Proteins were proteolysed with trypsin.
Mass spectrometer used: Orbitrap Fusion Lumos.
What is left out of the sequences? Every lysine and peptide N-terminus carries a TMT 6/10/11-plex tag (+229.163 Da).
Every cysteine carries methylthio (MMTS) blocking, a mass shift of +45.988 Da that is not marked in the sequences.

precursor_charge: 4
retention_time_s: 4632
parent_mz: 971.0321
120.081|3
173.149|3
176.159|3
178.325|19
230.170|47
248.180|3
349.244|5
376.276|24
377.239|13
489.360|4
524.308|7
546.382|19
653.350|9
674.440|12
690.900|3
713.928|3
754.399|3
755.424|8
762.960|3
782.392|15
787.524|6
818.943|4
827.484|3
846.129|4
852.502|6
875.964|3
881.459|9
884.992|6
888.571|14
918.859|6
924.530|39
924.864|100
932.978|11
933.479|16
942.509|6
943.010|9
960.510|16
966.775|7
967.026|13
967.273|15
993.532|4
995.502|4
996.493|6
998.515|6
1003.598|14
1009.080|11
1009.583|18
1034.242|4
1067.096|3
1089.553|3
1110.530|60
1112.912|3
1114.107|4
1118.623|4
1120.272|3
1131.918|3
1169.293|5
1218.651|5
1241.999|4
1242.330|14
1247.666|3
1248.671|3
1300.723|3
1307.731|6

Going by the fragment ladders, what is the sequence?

The precursor m/z of 971.0321 at charge 4+ translates to a neutral mass of 3880.099 Da.

From a start of water plus a proton (19.018), the y ions read from the C-terminal end:
y1 376.276: +357.258 = K(+229.16)
y2 489.360: +113.084 = L/I
y3 546.382: +57.022 = G
y4 674.440: +128.058 = Q
y5 787.524: +113.084 = L/I
y6 888.571: +101.047 = T
y7 1003.598: +115.027 = D
y8 1118.623: +115.025 = D
y9 1247.666: +129.043 = E
From the final y ion to the full peptide (MH+): 2633.44 = a gap that this step does not resolve

Reading the b ions from the N-terminus, with a proton (1.007) as the start:
b1 377.239: +376.232 = F with the terminal +229.16
b2 524.308: +147.069 = F
b3 653.350: +129.042 = E
b4 782.392: +129.042 = E
b5 881.459: +99.067 = V
b6 995.502: +114.043 = N
b7 1110.530: +115.028 = D

b 1110.530 plus y 1247.666 differs from the neutral mass plus two protons by 1523.92 = a gap that this step does not resolve

Reading, N- to C-terminus: FFEEVND[1523.92]EDDTLQGLK (unresolved stretches are given as masses). Leu and Ile weigh the same, so both are written L.

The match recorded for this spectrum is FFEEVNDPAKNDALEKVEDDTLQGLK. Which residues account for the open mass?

PAK[+229.1629]NDALEK[+229.1629]V weighs 1523.908, for the gap of 1523.92.
The peptide's calculated mass is 3880.092 Da.

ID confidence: 99%
Fragment annotation: immonium F (120.081), tag ion (230.170), a1 (349.244), y1 (376.276), b1 (377.239), y2 (489.360), b2 (524.308), y3 (546.382), b3 (653.350), y4 (674.440), a4 (754.399), int. PAKND (755.424), b4 (782.392), y5 (787.524), y11(2+) (852.502), b5 (881.459), y6 (888.571), y19(3+) (924.530), y19(3+)+i (924.864), b12(2+) (932.978), b12(2+)+i (933.479), p-NH3(4+) (966.775), p-NH3(4+)+i (967.026), p-NH3(4+)+2i (967.273), b6 (995.502), b20(3+) (998.515), y7 (1003.598), y14(2+) (1009.080), y14(2+)+i (1009.583), b15(2+) (1089.553), b7 (1110.530), y8 (1118.623), y9 (1247.666), y9+i (1248.671)